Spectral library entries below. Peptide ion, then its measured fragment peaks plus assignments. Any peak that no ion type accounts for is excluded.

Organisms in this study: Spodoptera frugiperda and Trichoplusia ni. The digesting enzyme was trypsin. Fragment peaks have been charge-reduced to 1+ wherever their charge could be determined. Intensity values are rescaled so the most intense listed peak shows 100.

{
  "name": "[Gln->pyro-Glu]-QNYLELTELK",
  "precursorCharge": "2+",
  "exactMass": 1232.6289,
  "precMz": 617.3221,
  "masses": [187.144, 136.076, 732.414, 389.146, 603.374, 490.289, 361.150, 215.139, 845.497, 260.198, 147.113, 714.406, 502.233, 243.135, 326.173, 344.182, 473.223, 389.239, 371.227, 130.086, 474.238, 129.103, 226.084, 631.276],
  "heights": [100, 83, 81, 56, 53, 33, 31, 30, 28, 20, 15, 14, 13, 10, 10, 10, 9, 6, 5, 4, 4, 4, 4, 3],
  "annotation": ["internal LT-CO", "imm(Y)", "y(6)", "b(3)", "y(5)", "y(4)", "a(3)", "internal LT", "y(7)", "y(2)", "y(1)", "y(6)-H2O", "b(4)", "internal LE", "internal ELT-H2O", "internal ELT", "internal ELTE", "y(3)", "y(3)-H2O", "y(1)-NH3", "a(4)", "y(1)-H2O", "b(2)", "b(5)"]
}
How sure: secure

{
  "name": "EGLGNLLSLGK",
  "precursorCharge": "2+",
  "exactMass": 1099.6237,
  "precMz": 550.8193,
  "masses": [801.484, 404.251, 517.336, 204.135, 566.293, 630.420, 744.462, 317.219, 187.071, 282.145, 453.209, 784.456, 914.565, 169.061, 285.156, 339.166, 454.197, 147.113, 129.103, 186.124, 971.585, 727.432, 171.113, 143.118, 172.072, 300.156, 159.077, 228.134, 449.271, 296.196, 130.086, 398.242, 200.140, 314.207, 612.403, 341.219],
  "heights": [100, 75, 57, 47, 41, 40, 31, 23, 23, 23, 23, 20, 12, 12, 11, 10, 10, 8, 7, 7, 6, 6, 5, 5, 5, 4, 4, 3, 3, 3, 2, 2, 1, 1, 1, 1],
  "annotation": ["y(8)", "y(4)", "y(5)", "y(2)", "b(6)-H2O", "y(6)", "y(7)", "y(3)", "b(2)", "b(3)-H2O", "b(5)-H2O", "y(8)-NH3", "y(9)", "b(2)-H2O", "internal LGN", "b(4)-H2O", "b(5)-NH3", "y(1)", "y(1)-H2O", "y(2)-H2O", "y(10)", "y(7)-NH3", "internal GL", "internal GL-CO", "internal GN", "b(3)", "a(2)", "internal NL", "y(9)-NH3++", "internal LLS-H2O", "y(1)-NH3", "internal LGNL", "internal NL-CO", "internal LLS", "y(6)-H2O", "internal NLL"]
}
How sure: secure

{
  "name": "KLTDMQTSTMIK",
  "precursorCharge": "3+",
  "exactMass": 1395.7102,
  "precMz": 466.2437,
  "masses": [458.262, 680.365, 579.318, 129.103, 147.113, 589.300, 260.197, 492.285, 791.399, 130.086, 391.237, 302.117, 441.235, 561.309, 217.082, 421.174, 343.235, 320.127, 662.357, 790.410, 242.187, 171.076, 717.362, 571.288, 189.087, 224.174],
  "heights": [100, 80, 54, 48, 36, 35, 33, 29, 26, 21, 17, 13, 12, 7, 6, 6, 5, 5, 5, 5, 5, 4, 4, 4, 4, 3],
  "annotation": ["b(4)", "y(6)", "y(5)", "y(1)-H2O", "y(1)", "b(5)", "y(2)", "y(4)", "y(7)-NH3", "y(1)-NH3", "y(3)", "internal STM-H2O", "b(4)-NH3", "y(5)-H2O", "internal TD", "internal TSTM", "b(3)", "internal STM", "y(6)-H2O", "y(7)-H2O", "b(2)", "internal TS-H2O", "b(6)", "b(5)-H2O", "internal TS", "b(2)-H2O"]
}
How sure: secure

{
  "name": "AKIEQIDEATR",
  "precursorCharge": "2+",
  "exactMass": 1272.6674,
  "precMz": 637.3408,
  "masses": [1074.537, 961.460, 200.139, 704.355, 832.412, 591.277, 313.223],
  "heights": [100, 93, 46, 38, 19, 16, 16],
  "annotation": ["y(9)", "y(8)", "b(2)", "y(6)", "y(7)", "y(5)", "b(3)"]
}
How sure: secure

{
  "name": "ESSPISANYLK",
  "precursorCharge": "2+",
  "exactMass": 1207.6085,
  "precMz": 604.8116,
  "masses": [695.373, 905.509, 808.456, 183.149, 974.532, 147.113, 608.338, 199.071, 217.083, 189.087, 260.197, 185.092, 646.321, 286.104, 211.144, 157.097, 537.303, 436.185, 298.176, 136.076, 423.262, 130.087, 280.165, 496.779, 129.102, 383.158, 349.152, 278.114, 444.256, 273.120],
  "heights": [100, 81, 36, 31, 15, 14, 13, 11, 10, 10, 8, 8, 7, 7, 7, 6, 6, 6, 5, 3, 3, 3, 3, 3, 3, 2, 2, 2, 2, 2],
  "annotation": ["y(6)", "y(8)", "y(7)", "internal PI-CO", "y(9)-H2O", "y(1)", "y(5)", "b(2)-H2O", "b(2)", "a(2)", "y(2)", "internal SP", "internal PISANY", "b(3)-H2O", "internal PI", "internal SP-CO", "y(4)", "internal SANY", "internal SPI", "imm(Y)", "y(3)", "y(1)-NH3", "internal SPI-H2O", "y(9)++", "y(1)-H2O", "b(4)-H2O", "internal ANY", "internal NY", "y(8)-H2O++", "internal SAN"]
}
How sure: secure

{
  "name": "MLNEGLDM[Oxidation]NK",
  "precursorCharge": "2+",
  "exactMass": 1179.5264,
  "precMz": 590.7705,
  "masses": [217.137, 936.410, 693.323, 872.417, 245.132, 822.369, 523.220, 919.396, 1049.491, 244.093, 408.190, 359.179, 147.112],
  "heights": [100, 67, 41, 38, 26, 21, 17, 8, 7, 7, 6, 5, 4],
  "annotation": ["a(2)", "y(8)", "y(6)", "y(8)-CH4SO", "b(2)", "y(7)", "y(4)", "y(8)-NH3", "y(9)", "internal NE", "y(3)", "b(3)", "y(1)"]
}
How sure: secure